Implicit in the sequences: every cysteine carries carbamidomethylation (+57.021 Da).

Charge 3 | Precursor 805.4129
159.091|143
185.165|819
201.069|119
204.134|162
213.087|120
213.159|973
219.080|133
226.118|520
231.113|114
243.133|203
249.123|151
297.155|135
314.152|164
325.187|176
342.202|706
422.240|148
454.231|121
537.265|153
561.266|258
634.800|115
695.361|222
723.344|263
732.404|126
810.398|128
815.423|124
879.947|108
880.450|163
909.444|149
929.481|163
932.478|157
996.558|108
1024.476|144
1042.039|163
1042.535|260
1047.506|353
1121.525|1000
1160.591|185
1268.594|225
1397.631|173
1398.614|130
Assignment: MSLPQVEGLADLIDAETEAQRK (90%)
Elemental formula: C102H172N28O37S; Error: +0.4 ppm; Protein match: tRNA modification GTPase MnmE (mnmE, Q5LLM7); Protein positions: 118-139; Taxon: Ruegeria pomeroyi; Precursor neutral mass: 2413.217 Da; Stretches of unproven order: M1-S2, P4-Q5, G8-L12, A15-E16, T17-K22
Fragment annotation: {"201.069": "b2-H2O", "219.080": "b2", "314.152": "b3-H2O", "732.404": "y6", "815.423": "y15 2+", "879.947": "y16 2+", "880.450": "y16 2+ iso1", "929.481": "y17 2+", "932.478": "y8", "1042.039": "y19 2+", "1042.535": "y19 2+ iso1", "1047.506": "y9", "1160.591": "y10"}
Probable second peptide in the scan: VLEFPDSVWDAFGK/2 at m/z 805.40, with y2 204.134, b2 213.159, b3 342.202, y4 422.240, y5 537.265, y6 723.344, y8 909.444, y9 1024.476, y10 1121.525, y11 1268.594, y12 1397.631

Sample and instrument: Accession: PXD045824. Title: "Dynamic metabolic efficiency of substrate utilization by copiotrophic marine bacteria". The study covers Alteromonas macleodii and Ruegeria pomeroyi DSS-3. Experimental condition: strain: DSS-3; material: cells; medium: glucose + acetate. The proteins had been digested by trypsin. MS instrument: Orbitrap Fusion.